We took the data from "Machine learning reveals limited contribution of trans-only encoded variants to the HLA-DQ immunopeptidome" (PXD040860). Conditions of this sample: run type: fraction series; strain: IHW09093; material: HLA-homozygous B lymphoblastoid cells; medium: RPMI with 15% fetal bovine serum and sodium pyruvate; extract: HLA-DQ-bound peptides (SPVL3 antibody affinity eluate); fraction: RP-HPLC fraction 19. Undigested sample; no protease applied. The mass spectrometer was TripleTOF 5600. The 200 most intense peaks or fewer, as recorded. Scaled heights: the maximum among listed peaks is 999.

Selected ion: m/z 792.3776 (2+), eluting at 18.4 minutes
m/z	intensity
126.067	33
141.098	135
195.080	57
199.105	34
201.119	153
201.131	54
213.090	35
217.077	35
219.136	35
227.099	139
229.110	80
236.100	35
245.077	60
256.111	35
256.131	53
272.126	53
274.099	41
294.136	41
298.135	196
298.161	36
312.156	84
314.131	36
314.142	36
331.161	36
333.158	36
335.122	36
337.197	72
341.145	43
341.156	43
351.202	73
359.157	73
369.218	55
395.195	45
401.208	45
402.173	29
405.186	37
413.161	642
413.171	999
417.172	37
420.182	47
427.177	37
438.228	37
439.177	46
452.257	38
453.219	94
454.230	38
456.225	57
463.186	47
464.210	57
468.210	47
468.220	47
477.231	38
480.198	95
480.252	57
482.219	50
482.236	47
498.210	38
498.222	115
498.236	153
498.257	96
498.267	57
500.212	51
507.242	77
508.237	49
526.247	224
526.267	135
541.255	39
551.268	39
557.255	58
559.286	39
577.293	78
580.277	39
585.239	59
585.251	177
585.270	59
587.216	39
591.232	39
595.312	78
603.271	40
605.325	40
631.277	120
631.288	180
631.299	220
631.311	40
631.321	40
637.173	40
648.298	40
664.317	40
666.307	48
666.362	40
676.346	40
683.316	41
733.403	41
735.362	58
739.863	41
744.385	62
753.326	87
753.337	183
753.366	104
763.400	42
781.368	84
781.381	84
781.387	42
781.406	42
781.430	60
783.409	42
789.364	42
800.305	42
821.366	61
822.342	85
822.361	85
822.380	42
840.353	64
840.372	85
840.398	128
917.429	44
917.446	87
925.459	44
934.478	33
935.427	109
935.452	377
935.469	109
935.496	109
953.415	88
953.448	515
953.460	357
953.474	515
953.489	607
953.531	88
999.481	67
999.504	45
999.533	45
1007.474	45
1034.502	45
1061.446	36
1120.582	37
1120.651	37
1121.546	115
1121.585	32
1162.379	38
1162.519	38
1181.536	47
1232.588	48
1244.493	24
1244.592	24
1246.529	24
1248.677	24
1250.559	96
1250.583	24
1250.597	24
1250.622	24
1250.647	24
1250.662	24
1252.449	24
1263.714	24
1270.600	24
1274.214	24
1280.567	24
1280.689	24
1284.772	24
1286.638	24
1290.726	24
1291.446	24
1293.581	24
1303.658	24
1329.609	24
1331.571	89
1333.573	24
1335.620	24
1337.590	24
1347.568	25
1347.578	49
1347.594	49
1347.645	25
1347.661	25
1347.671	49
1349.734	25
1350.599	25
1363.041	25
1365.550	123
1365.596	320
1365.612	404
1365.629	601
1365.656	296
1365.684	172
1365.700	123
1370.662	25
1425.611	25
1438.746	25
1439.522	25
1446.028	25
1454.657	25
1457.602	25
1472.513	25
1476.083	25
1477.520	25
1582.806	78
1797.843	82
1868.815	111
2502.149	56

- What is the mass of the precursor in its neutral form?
  The neutral mass is 1582.741 Da, from (m/z − 1.00728) × 2.

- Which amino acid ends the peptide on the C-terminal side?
  Serine, S.

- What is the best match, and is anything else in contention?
  SPSSPEPASLPAEDIS, 0.99

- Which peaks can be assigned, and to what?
  201.12: y2-H2O
219.14: y2
256.13: internal PAS
272.13: b3
298.14: internal EPA
314.13: internal SPE
331.16: a4
341.15: b4-H2O
359.16: b4
369.22: internal PASL
395.20: internal PEPA
413.17: internal PAED
482.22: internal PEPAS
498.22: internal PSSPE
526.25: internal PAEDI
557.26: a6
585.25: b6
595.31: internal PEPASL
631.29: y6
744.39: y7
753.34: b8
822.36: b9-H2O
840.37: b9
925.46: a10
935.45: b10-H2O
953.46: b10
999.50: y10
1121.55: b12
1232.59: b13-H2O
1250.56: b13
1347.59: b14-H2O
1365.61: b14